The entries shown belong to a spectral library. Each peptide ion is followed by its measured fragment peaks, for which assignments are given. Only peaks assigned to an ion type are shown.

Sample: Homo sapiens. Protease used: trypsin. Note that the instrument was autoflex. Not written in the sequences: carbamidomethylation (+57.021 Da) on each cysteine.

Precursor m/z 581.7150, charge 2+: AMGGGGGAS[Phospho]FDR
(317.13 7) = b4
(423.65 4) = y8^2
(431.69 11) = y10-H3PO4^2
(452.17 11) = y9^2
(480.68 12) = y10^2
(497.22 9) = y11-H3PO4^2
(532.73 17) = parent-H3PO4^2
(572.72 5) = parent-H2O^2
(573.21 5) = parent-NH3^2
(634.29 21) = y6-H3PO4
(691.32 14) = y7-H3PO4
(732.27 9) = y6
(748.33 7) = y8-H3PO4
(789.28 7) = y7
(805.35 17) = y9-H3PO4
(846.31 15) = y8
(862.38 90) = y10-H3PO4
(903.34 11) = y9
(960.35 100) = y10
(993.43 5) = y11-H3PO4
Confidence in the match: 99%

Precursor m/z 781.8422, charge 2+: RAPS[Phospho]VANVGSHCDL
(492.19 4) = b4
(529.78 5) = b11-H3PO4^2
(544.22 12) = y4
(578.77 6) = b11^2
(609.79 9) = b12-H3PO4^2
(631.25 6) = y5
(658.78 7) = b12^2
(662.30 7) = b6
(667.31 4) = b13-H3PO4^2
(678.37 4) = b7-H3PO4
(688.28 9) = y6
(716.30 10) = b13^2
(732.85 100) = parent-H3PO4^2
(772.84 15) = parent-H2O^2
(773.33 14) = parent-NH3^2
(773.84 16) = parent-NH3^2 isotope
(776.34 6) = b7
(787.33 4) = y7
(932.43 4) = b9
(1156.54 4) = b11
Confidence in the match: 99%